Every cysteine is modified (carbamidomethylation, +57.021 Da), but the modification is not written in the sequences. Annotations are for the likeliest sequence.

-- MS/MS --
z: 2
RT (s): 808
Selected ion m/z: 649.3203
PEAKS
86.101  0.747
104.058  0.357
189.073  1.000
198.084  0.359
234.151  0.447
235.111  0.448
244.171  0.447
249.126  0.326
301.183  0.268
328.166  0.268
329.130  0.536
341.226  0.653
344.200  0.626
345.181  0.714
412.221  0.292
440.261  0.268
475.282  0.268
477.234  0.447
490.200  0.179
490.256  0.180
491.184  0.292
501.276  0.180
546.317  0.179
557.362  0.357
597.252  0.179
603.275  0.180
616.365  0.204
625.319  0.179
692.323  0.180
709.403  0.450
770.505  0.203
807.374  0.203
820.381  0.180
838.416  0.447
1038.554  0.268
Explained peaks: 234.151 = y2+; 475.282 = y4+; 546.317 = y5+; 709.403 = y6+; 838.416 = y7+; 1038.554 = y9+; 189.073 = b2+; 344.200 = y3-H2O+; 345.181 = y3-NH3+; 329.130 = b4-H2O+; 104.058 = a1+; 477.234 = internal IEYA
Assignment: MGASIEYAIQSK (0.99)
Mods: none | Formula: C56H92N14O19S | Precursor error: -9.5 ppm | Matched intensity: 46% | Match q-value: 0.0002 | Source protein: 3-phosphoshikimate 1-carboxyvinyltransferase (aroA, P56197) | Position in protein: 262-273 | Measured neutral mass: 1296.626 Da

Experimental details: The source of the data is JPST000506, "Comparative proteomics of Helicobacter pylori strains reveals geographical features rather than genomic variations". Enzymatic digestion was performed using trypsin.